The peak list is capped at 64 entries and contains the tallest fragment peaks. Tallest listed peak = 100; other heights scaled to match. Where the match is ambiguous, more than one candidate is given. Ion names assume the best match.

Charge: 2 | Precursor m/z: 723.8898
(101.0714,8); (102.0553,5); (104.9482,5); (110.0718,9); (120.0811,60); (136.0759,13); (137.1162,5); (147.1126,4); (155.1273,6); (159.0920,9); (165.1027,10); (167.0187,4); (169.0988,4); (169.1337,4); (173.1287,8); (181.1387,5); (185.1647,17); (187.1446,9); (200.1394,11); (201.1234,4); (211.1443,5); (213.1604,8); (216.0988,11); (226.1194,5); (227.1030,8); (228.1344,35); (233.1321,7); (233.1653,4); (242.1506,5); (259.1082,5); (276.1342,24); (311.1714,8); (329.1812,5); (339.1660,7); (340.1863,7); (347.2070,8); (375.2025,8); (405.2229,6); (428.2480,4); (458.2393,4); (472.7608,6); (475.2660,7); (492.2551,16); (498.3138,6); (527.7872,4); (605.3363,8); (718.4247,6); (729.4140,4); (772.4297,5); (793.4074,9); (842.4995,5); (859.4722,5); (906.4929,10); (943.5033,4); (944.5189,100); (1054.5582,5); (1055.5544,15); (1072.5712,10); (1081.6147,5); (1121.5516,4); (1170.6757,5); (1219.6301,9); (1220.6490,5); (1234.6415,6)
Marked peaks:
- y8, 944.5189
- imm(F), 120.0811
- b3, 228.1344
- int. FQ, 276.1342
- y4, 492.2551
- y9-NH3, 1055.5544
- imm(Y), 136.0759
- a3, 200.1394
- y9, 1072.5712
- int. LS-CO, 173.1287
- int. PE, 227.1030
- a4, 347.2070
- b4, 375.2025
- y5, 605.3363
- imm(Q), 101.0714
- int. PEL, 340.1863
- y8^2, 472.7608
- y1, 155.1273
- y6, 718.4247
- y3, 405.2229
- y1-H2O, 137.1162
- int. QP, 226.1194
- y9-H2O, 1054.5582
- imm(E), 102.0553
- int. LS, 201.1234
- y9-H2O^2, 527.7872
Top hit: GGIFQPELLSSYK(+8.01)
Est. probability: 0.99
Molecular formula: C61[13C]6H103N13[15N]2O20 | Theoretical neutral mass: 1445.7646 Da | Mass error: +0.3 ppm | Protein match: Unhealthy ribosome biogenesis protein 2 homolog (URB2, Q14146) | Residues: 243-255 | Organism: Homo sapiens | Neutral mass: 1445.765 Da | Order taken from the database: G1-I3, P6-E7, S11-Y12

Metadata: The sample was sourced from Homo sapiens. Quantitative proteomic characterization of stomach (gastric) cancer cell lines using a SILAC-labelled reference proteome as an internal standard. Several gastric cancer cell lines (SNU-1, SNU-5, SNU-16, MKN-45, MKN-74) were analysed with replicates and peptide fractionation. Protease used: trypsin. Instrument used: Q Exactive. Fragmentation used: HCD.